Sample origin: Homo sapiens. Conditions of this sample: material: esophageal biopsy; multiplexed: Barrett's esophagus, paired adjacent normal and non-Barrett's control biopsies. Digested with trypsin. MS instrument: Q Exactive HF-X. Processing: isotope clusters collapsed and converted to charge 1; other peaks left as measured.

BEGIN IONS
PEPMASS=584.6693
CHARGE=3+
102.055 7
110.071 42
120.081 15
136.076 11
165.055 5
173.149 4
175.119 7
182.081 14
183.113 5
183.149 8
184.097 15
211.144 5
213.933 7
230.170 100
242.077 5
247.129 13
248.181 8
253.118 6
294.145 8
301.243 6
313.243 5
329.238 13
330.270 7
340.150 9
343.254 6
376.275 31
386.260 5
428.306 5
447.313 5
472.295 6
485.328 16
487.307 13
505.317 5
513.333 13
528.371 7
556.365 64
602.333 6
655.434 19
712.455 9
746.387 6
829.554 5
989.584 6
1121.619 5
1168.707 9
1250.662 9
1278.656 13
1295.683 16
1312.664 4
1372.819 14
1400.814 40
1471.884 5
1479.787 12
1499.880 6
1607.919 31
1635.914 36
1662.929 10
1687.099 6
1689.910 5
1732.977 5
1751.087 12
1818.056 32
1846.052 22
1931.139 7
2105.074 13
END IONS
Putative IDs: {"[+229.1629]-VVGAVGSDEK[+229.1629]VAY": 0.99}
Molecular formula: C73[13C]8H132N16[15N]2O24 | Explained intensity: 40% | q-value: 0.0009 | From protein: Prostaglandin reductase 1 (PTGR1, Q14914) | Location: 169-181 | Peptide ends: one end was not made by the enzyme | Order taken from the database: S7-K10
Assigned peaks: [(230.170, "intact tag"), (556.365, "b4"), (1400.814, "b10"), (655.434, "b5"), (485.328, "b3"), (1372.819, "a10"), (182.081, "y1"), (329.238, "b1"), (136.076, "Imm-Y"), (712.455, "b6"), (528.371, "a4"), (102.055, "Imm-E"), (301.243, "a1"), (1499.880, "b11"), (253.118, "y2"), (602.333, "internal DEK[+229.1629]"), (428.306, "b2"), (1471.884, "a11")]